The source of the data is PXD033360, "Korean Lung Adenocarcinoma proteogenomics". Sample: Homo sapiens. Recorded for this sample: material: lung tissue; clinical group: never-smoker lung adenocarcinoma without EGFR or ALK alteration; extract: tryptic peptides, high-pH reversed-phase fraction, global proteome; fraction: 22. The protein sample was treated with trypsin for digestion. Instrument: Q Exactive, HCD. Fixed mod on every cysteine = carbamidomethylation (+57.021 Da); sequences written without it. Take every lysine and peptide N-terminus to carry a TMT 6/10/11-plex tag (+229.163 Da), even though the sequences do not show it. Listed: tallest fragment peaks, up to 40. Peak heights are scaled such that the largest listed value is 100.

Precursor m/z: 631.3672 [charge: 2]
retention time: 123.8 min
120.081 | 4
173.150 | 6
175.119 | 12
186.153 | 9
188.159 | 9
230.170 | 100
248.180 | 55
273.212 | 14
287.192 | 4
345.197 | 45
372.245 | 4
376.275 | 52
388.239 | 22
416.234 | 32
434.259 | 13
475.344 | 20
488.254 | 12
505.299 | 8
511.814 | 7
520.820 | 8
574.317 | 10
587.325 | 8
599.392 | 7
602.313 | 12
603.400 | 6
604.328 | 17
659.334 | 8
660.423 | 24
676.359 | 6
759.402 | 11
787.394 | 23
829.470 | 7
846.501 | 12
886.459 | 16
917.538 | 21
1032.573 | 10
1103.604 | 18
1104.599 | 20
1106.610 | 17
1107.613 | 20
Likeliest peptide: DAWGQVK (prob. 0.99)
PTMs: only the fixed ones | Elemental formula: C52[13C]8H94N12[15N]2O15 | Calculated monoisotopic mass: 1260.7232 Da | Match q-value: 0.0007 | Source protein: Neutrophil cytosol factor 2 (NCF2, P19878) | Residues: 412-418 | Measured neutral mass: 1260.720 Da | Residues whose order the peaks leave open: none
Assigned peaks: 376.275 -> y1, 475.344 -> y2, 603.400 -> y3, 660.423 -> y4, 846.501 -> y5, 917.538 -> y6, 345.197 -> b1, 416.234 -> b2, 602.313 -> b3, 659.334 -> b4, 787.394 -> b5, 886.459 -> b6, 829.470 -> y5-NH3, 388.239 -> a2, 574.317 -> a3, 759.402 -> a5, 230.170 -> tag ion